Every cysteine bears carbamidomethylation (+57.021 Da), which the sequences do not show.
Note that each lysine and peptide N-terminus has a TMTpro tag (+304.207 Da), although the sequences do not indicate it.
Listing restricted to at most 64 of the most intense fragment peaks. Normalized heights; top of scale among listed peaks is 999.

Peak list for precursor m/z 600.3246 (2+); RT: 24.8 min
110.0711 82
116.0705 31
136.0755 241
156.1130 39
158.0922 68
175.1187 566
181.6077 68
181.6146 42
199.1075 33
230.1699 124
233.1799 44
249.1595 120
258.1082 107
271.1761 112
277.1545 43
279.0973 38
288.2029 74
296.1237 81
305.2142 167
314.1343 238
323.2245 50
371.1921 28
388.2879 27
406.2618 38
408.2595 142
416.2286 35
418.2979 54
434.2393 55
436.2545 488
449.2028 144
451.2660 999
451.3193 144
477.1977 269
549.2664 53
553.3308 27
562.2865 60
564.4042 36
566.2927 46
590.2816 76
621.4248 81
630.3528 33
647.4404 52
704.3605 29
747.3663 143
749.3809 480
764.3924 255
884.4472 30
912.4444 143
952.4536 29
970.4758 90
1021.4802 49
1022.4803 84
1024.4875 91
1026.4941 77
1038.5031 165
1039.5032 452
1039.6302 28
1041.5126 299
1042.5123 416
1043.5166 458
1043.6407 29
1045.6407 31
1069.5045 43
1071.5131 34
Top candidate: MPTDYIR
Est. probability: 99%
Also possible: none
Molecular formula: C47[13C]7H87N11[15N]2O15S; Error: +0.5 ppm; Explained intensity: 57%; Backbone bonds with an ion: 5 of 6; Measured neutral mass: 1198.635 Da; Residues whose order the peaks leave open: P2-T3
Fragment assignments:
175.12 → y(1)
288.20 → y(2)
451.27 → y(3)
566.29 → y(4)
764.39 → y(6)
436.25 → b(1)
749.38 → b(4)
912.44 → b(5)
158.09 → y(1)-NH3
271.18 → y(2)-NH3
434.24 → y(3)-NH3
549.27 → y(4)-NH3
747.37 → y(6)-NH3
408.26 → a(1)
884.45 → a(5)
199.11 → int(PT)
249.16 → int(YI-CO)
277.15 → int(YI)
279.10 → int(DY)
296.12 → int(PTD-H2O)
314.13 → int(PTD)
477.20 → int(PTDY)
590.28 → int(PTDYI)
136.08 → imm(Y)
305.21 → intact tag

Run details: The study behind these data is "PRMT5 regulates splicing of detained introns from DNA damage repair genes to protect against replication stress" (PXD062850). Material from Homo sapiens was analysed. Recorded for this sample: material: Merkel cell carcinoma cells. Proteins were subjected to digestion with trypsin. Note that the data were acquired on Orbitrap Eclipse with HCD fragmentation.